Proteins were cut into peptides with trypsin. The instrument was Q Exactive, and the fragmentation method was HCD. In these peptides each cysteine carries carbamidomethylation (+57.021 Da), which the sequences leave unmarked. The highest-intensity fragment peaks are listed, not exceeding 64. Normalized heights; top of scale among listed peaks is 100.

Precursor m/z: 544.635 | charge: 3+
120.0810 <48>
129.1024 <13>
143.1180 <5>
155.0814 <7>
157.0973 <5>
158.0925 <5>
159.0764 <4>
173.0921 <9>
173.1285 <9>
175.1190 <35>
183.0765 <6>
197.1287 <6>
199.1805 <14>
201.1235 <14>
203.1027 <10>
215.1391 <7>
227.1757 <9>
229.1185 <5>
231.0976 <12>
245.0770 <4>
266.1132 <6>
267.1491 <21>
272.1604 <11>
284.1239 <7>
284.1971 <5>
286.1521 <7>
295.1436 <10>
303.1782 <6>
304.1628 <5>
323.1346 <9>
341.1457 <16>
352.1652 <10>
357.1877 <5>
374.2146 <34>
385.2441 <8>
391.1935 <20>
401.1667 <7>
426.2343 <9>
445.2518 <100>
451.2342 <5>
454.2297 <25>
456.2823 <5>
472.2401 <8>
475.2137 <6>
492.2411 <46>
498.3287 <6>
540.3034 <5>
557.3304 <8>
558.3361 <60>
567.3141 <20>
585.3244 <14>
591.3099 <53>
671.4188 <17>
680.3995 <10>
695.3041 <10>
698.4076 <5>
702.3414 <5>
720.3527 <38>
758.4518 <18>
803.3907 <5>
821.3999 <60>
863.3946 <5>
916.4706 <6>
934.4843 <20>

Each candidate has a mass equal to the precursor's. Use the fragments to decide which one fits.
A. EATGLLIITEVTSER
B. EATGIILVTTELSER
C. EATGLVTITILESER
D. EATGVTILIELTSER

Answer: A, EATGLLIITEVTSER. Matching b and y ions: 11 for A, 7 for B, 4 for C and 4 for D.

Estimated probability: 99%
Peak assignments:
y1-NH3 158.0925
int(TG) 159.0764
a2 173.0921
int(VT-CO) 173.1285
y1 175.1190
b2-H2O 183.0765
int(IT-H2O) 197.1287
int(LL-CO) 199.1805
int(VT) 201.1235
int(TE-CO) 203.1027
int(IT) 215.1391
int(LL) 227.1757
int(EV) 229.1185
int(TE) 231.0976
int(TGL) 272.1604
b3-H2O 284.1239
int(GLL) 284.1971
y2-H2O 286.1521
y2 304.1628
b4-H2O 341.1457
y6-NH3^2 352.1652
int(TGLL) 385.2441
y3 391.1935
b5-H2O 454.2297
b5 472.2401
y4-NH3 475.2137
y4 492.2411
a6 557.3304
b6-H2O 567.3141
b6 585.3244
y5 591.3099
b7-H2O 680.3995
b7 698.4076
y6-H2O 702.3414
y6 720.3527
y7-H2O 803.3907
y7 821.3999
y8-H2O 916.4706
y8 934.4843